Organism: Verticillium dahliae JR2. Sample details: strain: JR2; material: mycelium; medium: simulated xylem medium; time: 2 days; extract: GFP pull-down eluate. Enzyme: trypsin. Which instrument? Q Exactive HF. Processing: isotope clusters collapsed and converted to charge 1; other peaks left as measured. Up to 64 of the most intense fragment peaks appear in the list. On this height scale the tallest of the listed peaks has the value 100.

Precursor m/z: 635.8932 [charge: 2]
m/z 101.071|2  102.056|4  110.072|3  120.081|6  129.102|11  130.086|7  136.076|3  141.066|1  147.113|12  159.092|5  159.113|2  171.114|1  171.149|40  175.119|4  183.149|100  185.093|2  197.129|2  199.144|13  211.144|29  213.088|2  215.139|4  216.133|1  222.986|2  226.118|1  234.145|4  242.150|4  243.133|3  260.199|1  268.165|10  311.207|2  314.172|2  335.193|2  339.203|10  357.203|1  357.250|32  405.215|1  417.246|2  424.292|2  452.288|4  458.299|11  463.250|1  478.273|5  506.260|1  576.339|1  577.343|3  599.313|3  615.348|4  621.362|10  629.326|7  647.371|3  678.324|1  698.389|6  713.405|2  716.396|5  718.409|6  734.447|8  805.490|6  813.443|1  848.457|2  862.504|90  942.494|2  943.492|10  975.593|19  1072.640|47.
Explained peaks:
147.113	y1
260.199	y2
357.250	y3
458.299	y4
621.362	y5
734.447	y6
805.490	y7
862.504	y8
975.593	y9
1072.640	y10
199.144	b2
129.102	y1-H2O
130.086	y1-NH3
171.149	a2
171.114	int IG
183.149	int PI-CO
197.129	int VP
211.144	int PI
242.150	int IGA
268.165	int PIG
339.203	int PIGA
405.215	int GALY
452.288	int PIGAL
615.348	int PIGALY
136.076	Imm-Y
Best match: VVPIGALYTPLK
Posterior probability: 0.99
Calculated monoisotopic mass: 1269.7697 Da
Backbone bonds with an ion: 10 of 11
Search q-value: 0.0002
Precursor neutral mass: 1269.772 Da
Termini: one end was not made by the enzyme